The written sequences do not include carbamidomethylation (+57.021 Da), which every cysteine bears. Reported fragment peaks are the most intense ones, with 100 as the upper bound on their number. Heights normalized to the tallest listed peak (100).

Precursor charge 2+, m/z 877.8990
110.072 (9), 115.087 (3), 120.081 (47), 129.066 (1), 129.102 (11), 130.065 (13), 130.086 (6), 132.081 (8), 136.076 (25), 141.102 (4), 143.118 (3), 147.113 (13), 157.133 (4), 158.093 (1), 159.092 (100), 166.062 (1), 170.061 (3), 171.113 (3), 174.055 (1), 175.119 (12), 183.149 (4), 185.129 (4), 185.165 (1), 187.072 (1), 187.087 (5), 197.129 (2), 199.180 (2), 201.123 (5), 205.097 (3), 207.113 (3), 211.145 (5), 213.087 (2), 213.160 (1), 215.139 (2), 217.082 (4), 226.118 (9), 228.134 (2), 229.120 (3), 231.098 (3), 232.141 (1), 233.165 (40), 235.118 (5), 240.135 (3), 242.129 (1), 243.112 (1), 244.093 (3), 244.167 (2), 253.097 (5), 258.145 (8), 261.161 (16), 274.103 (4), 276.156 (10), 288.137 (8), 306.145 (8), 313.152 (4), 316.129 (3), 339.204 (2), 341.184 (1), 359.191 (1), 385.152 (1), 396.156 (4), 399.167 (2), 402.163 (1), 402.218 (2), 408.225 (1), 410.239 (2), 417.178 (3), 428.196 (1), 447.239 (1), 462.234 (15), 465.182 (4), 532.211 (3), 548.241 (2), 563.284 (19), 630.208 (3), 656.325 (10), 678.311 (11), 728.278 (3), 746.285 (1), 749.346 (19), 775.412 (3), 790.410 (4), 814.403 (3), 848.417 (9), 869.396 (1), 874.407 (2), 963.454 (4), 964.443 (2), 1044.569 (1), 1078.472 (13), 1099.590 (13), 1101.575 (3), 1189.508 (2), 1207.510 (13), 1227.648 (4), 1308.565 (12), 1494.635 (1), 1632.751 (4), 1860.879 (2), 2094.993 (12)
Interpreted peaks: y1 147.11; y2 276.16; y3 462.23; y4 563.28; y5 678.31; y6 749.35; y7 848.42; y8 963.45; y9 1078.47; y10 1207.51; y11 1308.57; y12 1494.64; b2 261.16; b3 447.24; y1-H2O 129.10; y1-NH3 130.09; y2-H2O 258.15; y10-H2O 1189.51; a2 233.17; precursor-NH3²⁺ 869.40; int VA-CO 143.12; int VA 171.11; int AD 187.07; int TE-H2O 213.09; int DT 217.08; int TE 231.10; int WT 288.14; int WE 316.13; int WTE-H2O 399.17; int WTE 417.18; F immonium 120.08; W immonium 159.09
Possible peptides:
  FLWTEDDVADTWEK | secure
Modified residues: none; Elemental formula: C81H111N17O27; Monoisotopic mass: 1753.7835 Da; Explained intensity: 60%; Backbone bonds with an ion: 12 of 13; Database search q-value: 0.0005; Measured neutral mass: 1753.783 Da

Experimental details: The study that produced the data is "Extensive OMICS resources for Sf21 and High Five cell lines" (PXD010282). Species in the dataset: Spodoptera frugiperda and Trichoplusia ni. The sample: strain: Sf21; material: cells; extract: tryptic peptides, high pH reversed-phase prefractionated; method: MaxQuant Andromeda peak list, HCD FTMS. Peptides were generated by digestion with trypsin. The software merged each recognised isotope cluster into one peak at charge 1.